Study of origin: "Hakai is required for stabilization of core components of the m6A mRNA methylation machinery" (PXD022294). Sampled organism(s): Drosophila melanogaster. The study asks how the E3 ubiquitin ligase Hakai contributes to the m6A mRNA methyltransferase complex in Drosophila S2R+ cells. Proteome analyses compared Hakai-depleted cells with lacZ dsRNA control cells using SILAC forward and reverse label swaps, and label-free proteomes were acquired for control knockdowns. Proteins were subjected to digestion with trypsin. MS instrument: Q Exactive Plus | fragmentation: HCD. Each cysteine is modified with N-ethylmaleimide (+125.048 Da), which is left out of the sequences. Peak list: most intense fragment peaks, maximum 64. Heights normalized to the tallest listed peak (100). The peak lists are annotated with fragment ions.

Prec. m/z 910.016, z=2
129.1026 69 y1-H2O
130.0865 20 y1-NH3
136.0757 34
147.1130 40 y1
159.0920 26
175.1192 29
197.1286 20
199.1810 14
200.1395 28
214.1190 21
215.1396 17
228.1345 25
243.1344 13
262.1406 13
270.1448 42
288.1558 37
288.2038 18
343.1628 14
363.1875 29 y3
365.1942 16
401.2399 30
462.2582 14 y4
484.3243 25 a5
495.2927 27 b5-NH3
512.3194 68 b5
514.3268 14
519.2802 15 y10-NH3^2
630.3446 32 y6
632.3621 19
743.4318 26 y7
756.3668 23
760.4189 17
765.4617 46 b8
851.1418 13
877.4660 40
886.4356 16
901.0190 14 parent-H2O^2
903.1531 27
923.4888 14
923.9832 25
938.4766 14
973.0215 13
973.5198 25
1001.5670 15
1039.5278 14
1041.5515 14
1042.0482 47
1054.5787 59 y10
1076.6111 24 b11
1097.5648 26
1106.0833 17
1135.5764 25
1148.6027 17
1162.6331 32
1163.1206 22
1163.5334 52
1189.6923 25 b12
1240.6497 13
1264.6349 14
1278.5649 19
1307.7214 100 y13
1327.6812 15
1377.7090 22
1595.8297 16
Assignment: KGVNLPGVPVDLPAVSEK 90%
Chemical formula: C82H139N21O25
Theoretical neutral mass: 1818.0251 Da
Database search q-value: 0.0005
Protein match: Pyruvate kinase (Pyk, O62619)
Residues: 210-227
Order not shown by the fragments: K1-L5, P6-V8, P9-D11, P13-A14, S16-E17
Another precursor seems to contribute: SSLILQHVSQGSEEVKQLQLGSLDK, charge 3, m/z 908.49; its peaks: 262.1406 y2; 288.1558 b3; 401.2399 b4; 514.3268 b5; 632.3621 y6; 760.4189 y7; 1001.5670 y9